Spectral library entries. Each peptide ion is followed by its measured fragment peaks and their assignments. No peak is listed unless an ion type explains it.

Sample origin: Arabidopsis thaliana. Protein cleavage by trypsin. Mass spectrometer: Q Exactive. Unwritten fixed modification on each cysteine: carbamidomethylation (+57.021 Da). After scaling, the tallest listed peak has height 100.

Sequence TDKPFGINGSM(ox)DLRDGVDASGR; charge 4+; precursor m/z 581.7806
390.21: 37 = y4 | 505.24: 37 = y5 | 523.27: 82 = y10++ | 622.31: 27 = y12-CH4SO++ | 628.31: 16 = b6-H2O | 646.32: 64 = b6
654.30: 46 = y12++ | 661.33: 28 = y7 | 694.33: 68 = y14-CH4SO++ | 697.82: 33 = y13++ | 703.34: 10 = y20+++ | 717.32: 10 = b21+++
726.33: 75 = y14++ | 751.36: 100 = y15-CH4SO++ | 759.41: 28 = b7 | 774.84: 39 = y15-NH3++ | 776.35: 13 = y8 | 783.36: 88 = y15++
852.40: 12 = b16-NH3++ | 859.90: 16 = y17-NH3++ | 868.41: 15 = y17++ | 915.43: 10 = y9-NH3 | 981.46: 11 = y19-H2O++ | 999.49: 11 = b10-H2O
Confidence: 99%